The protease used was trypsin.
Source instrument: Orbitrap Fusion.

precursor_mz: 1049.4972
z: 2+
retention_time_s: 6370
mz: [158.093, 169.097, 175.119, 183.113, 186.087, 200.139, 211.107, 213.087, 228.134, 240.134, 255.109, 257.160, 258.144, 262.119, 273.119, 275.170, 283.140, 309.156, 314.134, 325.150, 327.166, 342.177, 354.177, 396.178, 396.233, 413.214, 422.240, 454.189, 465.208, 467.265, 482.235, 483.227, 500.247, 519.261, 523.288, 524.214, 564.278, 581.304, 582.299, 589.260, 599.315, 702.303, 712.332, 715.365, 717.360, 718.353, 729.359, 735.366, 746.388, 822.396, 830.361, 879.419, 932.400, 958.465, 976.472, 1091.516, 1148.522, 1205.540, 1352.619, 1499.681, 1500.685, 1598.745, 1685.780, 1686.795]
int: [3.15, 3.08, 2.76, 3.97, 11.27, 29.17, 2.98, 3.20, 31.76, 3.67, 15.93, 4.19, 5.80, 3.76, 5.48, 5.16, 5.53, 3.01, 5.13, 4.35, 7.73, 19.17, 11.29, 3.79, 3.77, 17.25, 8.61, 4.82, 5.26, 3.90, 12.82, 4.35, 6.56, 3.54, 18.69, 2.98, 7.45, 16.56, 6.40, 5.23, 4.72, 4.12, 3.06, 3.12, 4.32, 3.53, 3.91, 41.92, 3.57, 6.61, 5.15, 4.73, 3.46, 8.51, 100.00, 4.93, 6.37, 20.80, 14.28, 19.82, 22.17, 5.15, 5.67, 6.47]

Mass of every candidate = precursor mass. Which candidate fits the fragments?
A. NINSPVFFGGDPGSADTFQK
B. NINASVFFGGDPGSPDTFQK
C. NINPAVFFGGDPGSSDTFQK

B, NINASVFFGGDPGSPDTFQK.

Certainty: 0.99
Peak assignments: 158.093 [internal NA-CO]; 186.087 [internal NA]; 200.139 [a2]; 211.107 [b2-NH3]; 213.087 [internal DP]; 228.134 [b2]; 255.109 [internal NAS-H2O]; 257.160 [y2-H2O]; 258.144 [y2-NH3]; 262.119 [internal FGG]; 273.119 [internal NAS]; 275.170 [y2]; 314.134 [internal PDT]; 325.150 [b3-NH3]; 342.177 [b3]; 413.214 [b4]; 422.240 [y3]; 482.235 [b5-H2O]; 500.247 [b5]; 523.288 [y4]; 581.304 [b6-H2O]; 589.260 [internal PDTFQ]; 599.315 [b6]; 717.360 [y6-H2O]; 729.359 [b7-NH3]; 735.366 [y6]; 746.388 [b7]; 822.396 [y7]; 879.419 [y8]; 958.465 [y9-H2O]; 976.472 [y9]; 1148.522 [y11]; 1205.540 [y12]; 1352.619 [y13]; 1499.681 [y14]; 1500.685 [y14 isotope]; 1598.745 [y15]; 1685.780 [y16]; 1686.795 [y16 isotope]